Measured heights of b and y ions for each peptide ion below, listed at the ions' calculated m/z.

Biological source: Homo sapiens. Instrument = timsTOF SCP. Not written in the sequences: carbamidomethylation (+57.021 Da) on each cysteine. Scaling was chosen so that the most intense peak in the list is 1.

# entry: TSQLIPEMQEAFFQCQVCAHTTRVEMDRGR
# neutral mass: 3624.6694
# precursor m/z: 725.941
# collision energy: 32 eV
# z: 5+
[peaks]
#1 430.230|1.00 b4
#2 543.314|0.93 b5
#3 317.146|0.88 b3
#4 317.658|0.83 y5++
#5 794.875|0.75 y13++
#6 844.409|0.73 y14++
#7 900.450|0.70 b8
#8 634.309|0.60 y5
#9 388.242|0.59 y3
#10 988.454|0.48 y16++
#11 503.268|0.47 y4
#12 679.341|0.46 y11++
#13 714.860|0.36 y12++
#14 908.439|0.31 y15++
#15 769.409|0.23 b7
#16 640.366|0.21 b6
//

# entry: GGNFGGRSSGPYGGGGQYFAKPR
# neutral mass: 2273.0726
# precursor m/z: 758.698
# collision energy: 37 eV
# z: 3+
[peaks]
#1 483.761|1.00 y8++
#2 781.436|0.85 y6
#3 391.221|0.81 y6++
#4 618.372|0.75 y5
#5 1137.580|0.72 y11
#6 487.726|0.71 b11++
#7 909.494|0.62 y7
#8 540.783|0.55 y10++
#9 699.352|0.51 y13++
#10 512.272|0.51 y9++
#11 949.966|0.42 y19++
#12 727.862|0.39 y14++
#13 828.861|0.38 b18++
#14 1080.522|0.38 y21++
#15 471.304|0.35 y4
#16 1023.501|0.34 y20++
#17 272.172|0.33 y2
#18 569.294|0.33 y11++
#19 683.300|0.33 b16++
#20 400.267|0.32 y3
#21 229.093|0.29 b3
#22 646.306|0.28 b7
#23 1023.537|0.28 y9
#24 820.370|0.26 b9
#25 966.516|0.26 y8
#26 1080.558|0.24 y10
#27 433.183|0.21 b5
#28 877.391|0.21 b10
#29 733.338|0.15 b8
//

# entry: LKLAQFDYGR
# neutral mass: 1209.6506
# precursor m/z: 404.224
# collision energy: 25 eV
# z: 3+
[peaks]
#1 510.231|1.00 y4
#2 395.204|0.85 y3
#3 657.299|0.75 y5
#4 242.186|0.67 b2
#5 232.140|0.63 y2
#6 554.366|0.50 b5
#7 355.270|0.47 b3
#8 856.395|0.47 y7
#9 785.358|0.45 y6
#10 549.291|0.44 y9++
#11 426.307|0.32 b4
//

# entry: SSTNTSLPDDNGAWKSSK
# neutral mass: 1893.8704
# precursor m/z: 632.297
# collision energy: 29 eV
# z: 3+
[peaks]
#1 602.783|1.00 y11++
#2 810.387|0.97 y15++
#3 496.743|0.86 y9++
#4 659.325|0.76 y12++
#5 753.365|0.74 y14++
#6 702.841|0.73 y13++
#7 763.410|0.73 y7
#8 382.208|0.72 y7++
#9 449.272|0.68 y4
#10 635.351|0.61 y5
#11 439.230|0.60 y8++
#12 390.162|0.59 b4
#13 554.257|0.58 y10++
#14 904.427|0.53 y17++
#15 877.453|0.49 y8
#16 321.177|0.45 y3
#17 276.119|0.44 b3
#18 860.910|0.42 y16++
#19 578.242|0.39 b6
#20 992.480|0.37 y9
#21 1107.506|0.36 y10
#22 353.698|0.35 y6++
#23 491.210|0.34 b5
#24 691.326|0.20 b7
#25 1204.559|0.20 y11
#26 706.388|0.17 y6
//

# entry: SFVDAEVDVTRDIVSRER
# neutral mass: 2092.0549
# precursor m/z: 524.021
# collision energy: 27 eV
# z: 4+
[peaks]
#1 822.937|1.00 y14++
#2 380.227|0.89 y6++
#3 235.108|0.70 b2
#4 880.450|0.68 y15++
#5 615.849|0.67 y10++
#6 547.295|0.49 y4
#7 304.162|0.48 y2
#8 673.363|0.46 y11++
#9 722.897|0.37 y12++
#10 460.263|0.34 y3
#11 787.418|0.30 y13++
#12 929.984|0.22 y16++
#13 566.315|0.17 y9++
#14 874.474|0.07 y7
//

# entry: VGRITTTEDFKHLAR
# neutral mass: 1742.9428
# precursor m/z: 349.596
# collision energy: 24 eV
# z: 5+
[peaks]
#1 359.240|1.00 y3
#2 248.653|0.75 y4++
#3 628.378|0.72 b6
#4 246.156|0.64 y2
#5 496.299|0.61 y4
#6 527.330|0.48 b5
#7 771.462|0.31 y6
#8 624.394|0.22 y5
//

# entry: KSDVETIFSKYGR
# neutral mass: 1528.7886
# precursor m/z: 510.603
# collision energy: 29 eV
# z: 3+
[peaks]
#1 610.331|1.00 y5
#2 757.399|0.57 y6
#3 395.204|0.55 y3
#4 523.299|0.47 y4
#5 559.272|0.36 b5
#6 701.354|0.33 y12++
#7 379.203|0.27 y6++
#8 660.320|0.27 b6
#9 870.483|0.25 y7
#10 649.835|0.25 b11++
#11 486.269|0.22 y8++
#12 305.669|0.20 y5++
#13 657.838|0.17 y11++
#14 435.745|0.15 y7++
#15 773.404|0.13 b7
#16 504.256|0.13 b9++
#17 331.161|0.12 b3
#18 430.230|0.12 b4
#19 550.790|0.12 y9++
#20 971.531|0.11 y8
#21 600.325|0.09 y10++
#22 387.206|0.09 b7++
#23 1100.573|0.08 y9
#24 568.303|0.03 b10++
//